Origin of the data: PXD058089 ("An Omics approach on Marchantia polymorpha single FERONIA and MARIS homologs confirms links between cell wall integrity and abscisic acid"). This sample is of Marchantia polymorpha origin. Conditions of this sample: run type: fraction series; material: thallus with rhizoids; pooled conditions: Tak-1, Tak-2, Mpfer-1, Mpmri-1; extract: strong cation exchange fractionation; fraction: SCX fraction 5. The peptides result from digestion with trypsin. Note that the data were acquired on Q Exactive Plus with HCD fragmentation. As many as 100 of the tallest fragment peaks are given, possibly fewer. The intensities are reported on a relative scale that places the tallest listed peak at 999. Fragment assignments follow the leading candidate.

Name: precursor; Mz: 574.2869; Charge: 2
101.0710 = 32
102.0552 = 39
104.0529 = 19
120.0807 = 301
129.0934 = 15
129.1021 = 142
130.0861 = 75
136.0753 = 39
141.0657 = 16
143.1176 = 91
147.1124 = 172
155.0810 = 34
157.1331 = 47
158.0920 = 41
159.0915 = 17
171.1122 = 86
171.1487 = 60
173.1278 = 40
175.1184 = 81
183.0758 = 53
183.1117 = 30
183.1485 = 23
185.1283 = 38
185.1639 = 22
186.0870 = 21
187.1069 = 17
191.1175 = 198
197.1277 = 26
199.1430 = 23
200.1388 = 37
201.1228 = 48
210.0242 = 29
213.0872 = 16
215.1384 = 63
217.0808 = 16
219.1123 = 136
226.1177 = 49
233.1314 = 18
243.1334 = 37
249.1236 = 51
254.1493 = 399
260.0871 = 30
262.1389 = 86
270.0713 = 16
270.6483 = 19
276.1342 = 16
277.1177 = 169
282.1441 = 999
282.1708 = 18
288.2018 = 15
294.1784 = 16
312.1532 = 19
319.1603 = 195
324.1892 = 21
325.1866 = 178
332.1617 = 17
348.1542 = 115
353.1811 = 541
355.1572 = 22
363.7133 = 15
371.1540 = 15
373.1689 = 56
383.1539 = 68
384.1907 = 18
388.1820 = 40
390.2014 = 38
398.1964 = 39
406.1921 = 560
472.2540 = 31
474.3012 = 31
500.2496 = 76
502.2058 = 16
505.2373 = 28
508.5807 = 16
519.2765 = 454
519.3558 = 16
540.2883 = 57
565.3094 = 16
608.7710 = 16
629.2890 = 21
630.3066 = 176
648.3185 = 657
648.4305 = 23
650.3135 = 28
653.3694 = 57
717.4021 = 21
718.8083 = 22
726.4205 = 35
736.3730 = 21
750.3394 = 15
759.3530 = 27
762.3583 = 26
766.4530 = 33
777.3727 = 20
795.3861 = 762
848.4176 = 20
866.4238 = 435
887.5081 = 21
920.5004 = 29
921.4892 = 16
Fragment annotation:
b3	282.1441
y7	795.3861
y6	648.3185
y4	406.1921
b4	353.1811
y5	519.2765
y8	866.4238
a3	254.1493
Imm-F	120.0807
int. AF-CO	191.1175
y3	319.1603
a4	325.1866
y6-H2O	630.3066
y1	147.1124
int. FE	277.1177
y1-H2O	129.1021
int. AF	219.1123
int. AFE	348.1542
int. AV-CO	143.1176
int. AV	171.1122
y2	262.1389
b5	500.2496
y1-NH3	130.0861
int. EI-CO	215.1384
int. ISGD	373.1689
b2	183.0758
int. FE-CO	249.1236
int. IS	201.1228
int. IS-CO	173.1278
y4-H2O	388.1820
Imm-E	102.0552
y7²⁺	398.1964
int. FEI	390.2014
int. EI	243.1334
a2	155.0810
Imm-Q	101.0710
a5	472.2540
int. SGD	260.0871
int. IS-H2O	183.1117
b6	629.2890
y7-H2O	777.3727
y8-H2O	848.4176
Ranking:
  (-17.03)-QAVAFEISGDK (confidence 0.99)
Modified residues: cyclisation to pyroglutamate on the N-terminus
Formula: C51H78N12O18
Theoretical neutral mass: 1146.5557 Da
Order taken from the database: Q1-A2